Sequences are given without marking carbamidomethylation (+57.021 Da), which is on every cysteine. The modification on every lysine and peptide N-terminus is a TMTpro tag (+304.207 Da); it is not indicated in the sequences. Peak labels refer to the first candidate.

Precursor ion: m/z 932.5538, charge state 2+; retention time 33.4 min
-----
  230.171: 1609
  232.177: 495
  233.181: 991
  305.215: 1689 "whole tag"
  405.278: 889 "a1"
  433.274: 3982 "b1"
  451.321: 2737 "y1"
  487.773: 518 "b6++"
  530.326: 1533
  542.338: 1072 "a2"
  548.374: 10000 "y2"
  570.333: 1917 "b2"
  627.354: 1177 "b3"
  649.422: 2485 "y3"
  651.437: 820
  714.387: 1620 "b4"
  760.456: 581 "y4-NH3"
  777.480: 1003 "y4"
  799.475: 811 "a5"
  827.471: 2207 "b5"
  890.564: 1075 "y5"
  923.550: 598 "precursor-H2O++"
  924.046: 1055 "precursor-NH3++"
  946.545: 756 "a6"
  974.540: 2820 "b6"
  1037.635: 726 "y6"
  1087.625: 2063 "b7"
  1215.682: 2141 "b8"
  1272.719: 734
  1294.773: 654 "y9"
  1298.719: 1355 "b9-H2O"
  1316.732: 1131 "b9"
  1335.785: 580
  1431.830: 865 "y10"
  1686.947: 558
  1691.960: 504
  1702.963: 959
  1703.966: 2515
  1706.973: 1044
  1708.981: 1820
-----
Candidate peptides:
1) QHGSLFLQTPK, 99%
Mods: only the fixed ones; Mass error: +3.6 ppm; Protein: L-lactate dehydrogenase B chain (LDHB, P07195); Protein positions: 67-77; Taxon: Homo sapiens; Precursor neutral mass: 1863.093 Da; Peptide ends: one end was not made by the enzyme

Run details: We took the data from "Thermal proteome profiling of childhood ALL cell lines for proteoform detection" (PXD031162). The sample material stems from Homo sapiens. The sample: material: cells; health: childhood B cell precursor acute lymphoblastic leukemia; extract: soluble protein after heat treatment; fraction: 57. Digestion of the proteins employed trypsin. Acquisition details: instrument Q Exactive HF, fragmentation HCD.